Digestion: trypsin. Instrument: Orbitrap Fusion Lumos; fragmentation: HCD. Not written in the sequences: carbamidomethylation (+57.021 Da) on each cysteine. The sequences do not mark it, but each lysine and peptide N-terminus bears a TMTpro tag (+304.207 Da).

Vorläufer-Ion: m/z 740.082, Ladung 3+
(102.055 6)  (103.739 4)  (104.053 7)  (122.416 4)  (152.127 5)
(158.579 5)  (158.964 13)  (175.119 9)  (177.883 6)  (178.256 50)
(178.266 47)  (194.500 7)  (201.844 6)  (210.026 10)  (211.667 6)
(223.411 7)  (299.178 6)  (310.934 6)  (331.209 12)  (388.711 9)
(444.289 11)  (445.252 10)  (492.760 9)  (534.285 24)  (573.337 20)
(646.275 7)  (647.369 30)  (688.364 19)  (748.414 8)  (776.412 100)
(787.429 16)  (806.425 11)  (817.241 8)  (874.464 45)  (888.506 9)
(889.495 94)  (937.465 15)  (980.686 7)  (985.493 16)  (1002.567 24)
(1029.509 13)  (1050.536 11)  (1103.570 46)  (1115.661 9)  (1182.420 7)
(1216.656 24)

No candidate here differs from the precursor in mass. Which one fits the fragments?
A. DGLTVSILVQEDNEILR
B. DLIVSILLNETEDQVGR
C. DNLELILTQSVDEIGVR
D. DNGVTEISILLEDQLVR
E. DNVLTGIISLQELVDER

The answer is C. b and y ions with a match: 1 for A, 2 for B, 14 for C, 2 for D and 2 for E.

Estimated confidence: secure
Peak assignments:
| m/z | ion |
|---|---|
| 102.06 | imm. E |
| 175.12 | y1 |
| 331.21 | y3 |
| 444.29 | y4 |
| 492.76 | y9-H2O²⁺ |
| 534.29 | b2 |
| 573.34 | y5 |
| 647.37 | b3 |
| 688.36 | y6 |
| 748.41 | a4 |
| 776.41 | b4 |
| 787.43 | y7 |
| 874.46 | y8 |
| 889.50 | b5 |
| 985.49 | y9-NH3 |
| 1103.57 | y10 |
| 1115.66 | b7 |
| 1216.66 | y11 |